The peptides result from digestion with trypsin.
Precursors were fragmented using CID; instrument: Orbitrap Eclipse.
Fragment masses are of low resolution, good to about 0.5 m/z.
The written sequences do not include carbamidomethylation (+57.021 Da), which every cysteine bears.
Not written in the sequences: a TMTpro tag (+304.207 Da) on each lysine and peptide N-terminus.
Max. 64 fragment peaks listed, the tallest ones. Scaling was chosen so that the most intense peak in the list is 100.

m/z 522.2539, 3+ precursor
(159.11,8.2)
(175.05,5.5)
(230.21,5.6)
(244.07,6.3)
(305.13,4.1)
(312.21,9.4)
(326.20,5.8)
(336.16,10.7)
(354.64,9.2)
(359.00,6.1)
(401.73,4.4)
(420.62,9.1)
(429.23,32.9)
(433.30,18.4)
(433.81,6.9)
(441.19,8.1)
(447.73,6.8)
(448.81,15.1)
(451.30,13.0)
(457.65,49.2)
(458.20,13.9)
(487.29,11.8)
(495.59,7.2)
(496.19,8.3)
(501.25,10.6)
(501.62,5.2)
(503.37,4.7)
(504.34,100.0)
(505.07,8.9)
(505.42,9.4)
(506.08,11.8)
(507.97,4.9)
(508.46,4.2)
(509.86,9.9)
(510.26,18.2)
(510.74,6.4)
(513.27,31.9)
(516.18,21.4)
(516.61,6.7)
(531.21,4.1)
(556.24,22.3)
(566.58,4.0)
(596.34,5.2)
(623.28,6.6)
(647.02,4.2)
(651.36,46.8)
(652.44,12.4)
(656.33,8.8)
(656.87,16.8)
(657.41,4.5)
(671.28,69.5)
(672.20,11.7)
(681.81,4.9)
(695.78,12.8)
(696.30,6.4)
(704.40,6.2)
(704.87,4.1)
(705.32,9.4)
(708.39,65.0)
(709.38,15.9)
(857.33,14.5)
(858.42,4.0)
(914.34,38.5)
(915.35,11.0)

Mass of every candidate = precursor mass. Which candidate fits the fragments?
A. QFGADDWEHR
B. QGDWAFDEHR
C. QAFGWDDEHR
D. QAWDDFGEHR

C

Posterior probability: 0.99
Assigned peaks: Imm-W = 159.11, y1 = 175.05, y2 = 312.21, y5++ = 336.16, y8+++ or b4++ = 354.64, y6++ = 429.23, b1 = 433.30, y3 = 441.19, b5++ = 447.73, y7-H2O++ = 448.81, y7++ = 457.65, b2-NH3 = 487.29, b2 = 504.34, y8++ = 531.21, y4 = 556.24, a3 = 623.28, b3 = 651.36, b3 M+1 = 652.44, y5 = 671.28, y5 M+1 = 672.20, b9++ = 695.78, b4 = 708.39, b4 M+1 = 709.38, y6 = 857.33, y6 M+1 = 858.42, y7 = 914.34, y7 M+1 = 915.35